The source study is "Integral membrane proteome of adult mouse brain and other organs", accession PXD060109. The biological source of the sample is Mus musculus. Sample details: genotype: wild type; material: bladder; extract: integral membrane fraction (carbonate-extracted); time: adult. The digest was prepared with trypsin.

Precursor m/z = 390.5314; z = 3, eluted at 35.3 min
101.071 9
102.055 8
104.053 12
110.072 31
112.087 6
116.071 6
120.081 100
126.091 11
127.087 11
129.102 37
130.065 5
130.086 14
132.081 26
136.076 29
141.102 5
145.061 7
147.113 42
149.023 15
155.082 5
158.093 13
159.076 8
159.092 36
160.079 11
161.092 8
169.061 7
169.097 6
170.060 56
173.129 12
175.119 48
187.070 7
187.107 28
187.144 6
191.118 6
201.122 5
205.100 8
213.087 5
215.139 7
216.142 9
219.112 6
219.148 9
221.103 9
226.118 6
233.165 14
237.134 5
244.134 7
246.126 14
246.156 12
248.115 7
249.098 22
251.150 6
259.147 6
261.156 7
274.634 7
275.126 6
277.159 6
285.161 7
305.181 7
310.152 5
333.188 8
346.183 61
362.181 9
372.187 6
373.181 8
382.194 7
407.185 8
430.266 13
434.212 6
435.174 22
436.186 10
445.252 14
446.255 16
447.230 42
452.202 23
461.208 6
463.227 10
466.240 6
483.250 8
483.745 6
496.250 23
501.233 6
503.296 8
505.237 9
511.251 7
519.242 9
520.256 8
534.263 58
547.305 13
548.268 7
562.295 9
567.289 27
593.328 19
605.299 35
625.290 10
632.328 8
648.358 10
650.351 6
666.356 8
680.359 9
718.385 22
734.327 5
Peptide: WQHLASGGSAR
ID confidence: very strong
Next best: none found
Cleavages seen: 7 of 10 | Protein: Cytochrome P450 CYP4F15 (Cyp4f15, Q99N18) | Protein positions: 183-193 | Protein's organism: Mus musculus | Order not shown by the fragments: W1-H3
Explained peaks: 101.071 -> imm(Q), 110.072 -> imm(H), 112.087 -> imm(R-NH3), 158.093 -> y1-NH3, 159.092 -> imm(W), 175.119 -> y1, 246.156 -> y2, 274.634 -> b4-NH3^2, 310.152 -> b5-NH3^2, 333.188 -> y3, 362.181 -> b6^2, 373.181 -> y4-NH3, 435.174 -> b3-NH3, 447.230 -> y5, 452.202 -> b3, 483.250 -> y10-H2O^2, 483.745 -> y10-NH3^2, 534.263 -> y6, 605.299 -> y7, 718.385 -> y8